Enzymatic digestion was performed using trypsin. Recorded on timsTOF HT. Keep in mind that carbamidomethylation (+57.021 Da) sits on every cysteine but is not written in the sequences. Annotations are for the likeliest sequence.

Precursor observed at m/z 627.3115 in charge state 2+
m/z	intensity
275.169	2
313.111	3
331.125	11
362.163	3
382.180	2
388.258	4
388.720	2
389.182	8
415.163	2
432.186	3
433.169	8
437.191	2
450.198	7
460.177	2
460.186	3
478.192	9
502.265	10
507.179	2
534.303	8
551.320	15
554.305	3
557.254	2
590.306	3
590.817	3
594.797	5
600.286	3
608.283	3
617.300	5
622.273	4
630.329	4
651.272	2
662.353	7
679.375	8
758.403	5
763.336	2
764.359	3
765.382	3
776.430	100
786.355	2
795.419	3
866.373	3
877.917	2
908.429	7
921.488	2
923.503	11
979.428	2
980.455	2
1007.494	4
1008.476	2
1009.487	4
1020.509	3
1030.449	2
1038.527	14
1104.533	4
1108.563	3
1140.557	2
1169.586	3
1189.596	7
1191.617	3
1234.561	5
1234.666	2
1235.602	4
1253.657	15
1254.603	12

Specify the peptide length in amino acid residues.
Residues: 11.

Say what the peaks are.
y2 +QK (275.169), y3 +I (388.258), y4 +Y (551.320), y5 +Q (679.375), y6 +P (776.430), y6++ (388.720), y7 +F (923.503), y8 +D (1038.527), b4 (331.125), b5 +F (478.192), b8 +PQY (866.373), y5-NH3 (662.353), y8-H2O (1020.509), b4-H2O (313.111), b5-H2O (460.186), a5 (450.198), internal-PQY (389.182), internal-PQYI (502.265), internal-PQYIQ (630.329)

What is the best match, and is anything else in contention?
1. SGADFPQYIQK	99%

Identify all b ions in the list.
b4, b5 and b8.

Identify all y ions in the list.
y2, y3, y4, y5, y6, y7 and y8.

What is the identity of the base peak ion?
The signal at m/z 776.430 is annotated y6: the last 6 residues (PQYIQK), charge 1+.